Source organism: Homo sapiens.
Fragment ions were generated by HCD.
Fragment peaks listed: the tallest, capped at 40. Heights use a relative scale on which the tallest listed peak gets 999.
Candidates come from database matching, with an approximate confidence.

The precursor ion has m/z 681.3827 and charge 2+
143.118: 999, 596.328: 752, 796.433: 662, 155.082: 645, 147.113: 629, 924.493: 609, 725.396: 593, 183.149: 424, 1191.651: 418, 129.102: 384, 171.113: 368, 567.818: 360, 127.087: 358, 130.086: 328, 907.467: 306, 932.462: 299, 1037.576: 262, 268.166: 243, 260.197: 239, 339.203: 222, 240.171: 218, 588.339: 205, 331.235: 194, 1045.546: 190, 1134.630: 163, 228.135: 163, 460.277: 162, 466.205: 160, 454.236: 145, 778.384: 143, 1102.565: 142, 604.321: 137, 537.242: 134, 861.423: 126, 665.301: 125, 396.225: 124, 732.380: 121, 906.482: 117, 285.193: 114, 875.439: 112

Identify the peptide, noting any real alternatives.
AVGPIQAHQEALK [confident, 99%]

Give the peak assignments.
143.118 is a2; 596.328 is y11(2+); 796.433 is y7; 155.082 is internal GP; 147.113 is y1; 924.493 is y8; 725.396 is y6; 1191.651 is y11; 129.102 is y1-H2O; 171.113 is b2; 567.818 is y10(2+); 127.087 is internal GP-CO; 130.086 is y1-NH3; 907.467 is y8-NH3; 1037.576 is y9; 268.166 is internal GPI; 260.197 is y2; 339.203 is internal PIQ; 588.339 is y5; 331.235 is y3; 1134.630 is y10; 228.135 is b3; 460.277 is y4; 466.205 is internal AHQE; 454.236 is y8-NH3(2+); 1102.565 is b11; 396.225 is internal GPIQ; 906.482 is y8-H2O

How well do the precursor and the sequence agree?
We calculate m/z 681.3804, so the error is +3.3 ppm.

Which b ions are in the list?
b2, b3 and b11.